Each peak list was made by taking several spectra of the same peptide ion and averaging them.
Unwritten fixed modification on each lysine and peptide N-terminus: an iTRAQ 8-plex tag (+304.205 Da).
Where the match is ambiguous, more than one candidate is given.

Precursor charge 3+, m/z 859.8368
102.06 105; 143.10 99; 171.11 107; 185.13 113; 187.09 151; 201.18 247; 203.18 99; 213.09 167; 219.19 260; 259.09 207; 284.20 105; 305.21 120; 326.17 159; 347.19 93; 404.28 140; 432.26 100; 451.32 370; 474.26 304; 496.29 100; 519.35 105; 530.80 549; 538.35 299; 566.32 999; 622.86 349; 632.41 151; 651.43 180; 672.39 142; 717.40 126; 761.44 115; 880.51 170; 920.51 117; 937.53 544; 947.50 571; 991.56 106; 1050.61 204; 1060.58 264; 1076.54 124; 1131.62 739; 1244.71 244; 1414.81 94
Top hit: VEVEEGLALVALIGNDLSK - secure, 99%
Molecular formula: C101[13C]14H197N27[15N]2O36
Intensity explained: 52%
Bonds covered: 13 of 18
Assigned peaks:
102.06	imm(E)
171.11	internal-GL
185.13	internal-LA
259.09	internal-EE
284.20	internal-ALV
305.21	cleaved tag
404.28	b1
451.32	y1
538.35	y2
651.43	y3
761.44	b4
880.51	y5
920.51	y6-NH3
937.53	y6
947.50	b6
1050.61	y7
1060.58	b7
1131.62	b8
1244.71	b9
1414.81	b11

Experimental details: Sample origin: Escherichia coli. Precursor fragmentation: HCD.